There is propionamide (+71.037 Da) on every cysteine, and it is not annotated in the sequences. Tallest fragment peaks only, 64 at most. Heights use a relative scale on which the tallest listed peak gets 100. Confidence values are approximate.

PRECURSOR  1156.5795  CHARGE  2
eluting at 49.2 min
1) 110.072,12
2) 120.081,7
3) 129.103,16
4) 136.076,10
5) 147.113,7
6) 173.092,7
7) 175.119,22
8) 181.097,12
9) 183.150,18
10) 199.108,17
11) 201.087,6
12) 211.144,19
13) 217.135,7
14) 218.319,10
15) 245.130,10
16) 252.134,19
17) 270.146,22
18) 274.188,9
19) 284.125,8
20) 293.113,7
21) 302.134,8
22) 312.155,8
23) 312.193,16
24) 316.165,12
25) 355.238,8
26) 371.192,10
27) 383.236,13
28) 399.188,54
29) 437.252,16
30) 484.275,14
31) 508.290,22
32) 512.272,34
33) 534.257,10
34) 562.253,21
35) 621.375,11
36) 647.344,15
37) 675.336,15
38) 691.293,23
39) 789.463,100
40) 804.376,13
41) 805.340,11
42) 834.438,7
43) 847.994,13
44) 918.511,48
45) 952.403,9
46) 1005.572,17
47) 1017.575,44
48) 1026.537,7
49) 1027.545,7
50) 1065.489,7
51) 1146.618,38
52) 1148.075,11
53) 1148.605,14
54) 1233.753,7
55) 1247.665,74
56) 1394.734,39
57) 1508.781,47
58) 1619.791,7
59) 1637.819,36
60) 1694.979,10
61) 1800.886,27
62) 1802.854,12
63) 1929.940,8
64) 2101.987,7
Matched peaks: 175.119 [y1], 274.188 [y2], 437.252 [y3], 508.290 [y4], 621.375 [y5], 789.463 [y7], 918.511 [y8], 1017.575 [y9], 1146.618 [y10], 1247.665 [y11], 1394.734 [y12], 1508.781 [y13], 1637.819 [y14], 1800.886 [y15], 1929.940 [y16], 211.144 [b2], 312.193 [b3], 512.272 [b5], 675.336 [b6], 804.376 [b7], 1065.489 [b9], 183.150 [a2], 484.275 [a5], 647.344 [a6], 1148.075 [prec-NH3^2+], 173.092 [internal TA], 181.097 [internal PT-H2O], 199.108 [internal PT], 201.087 [internal AE], 252.134 [internal PTA-H2O], 270.146 [internal PTA], 284.125 [internal TAE-H2O], 293.113 [internal EY], 302.134 [internal TAE], 399.188 [internal PTAE], 562.253 [internal PTAEY], 691.293 [internal PTAEYE], 120.081 [imm. F], 136.076 [imm. Y]
Assignment: IPTAEYENFTEVEPALAYVR (very strong)
Mods: none; Formula: C106H158N24O34; Calculated mass: 2311.1372 Da; Intensity explained: 79%; Cleavages seen: 17 of 19; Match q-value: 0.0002; Residues whose order the peaks leave open: I1-P2, P14-A15

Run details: Digest: trypsin. Instrument for these spectra: Q Exactive.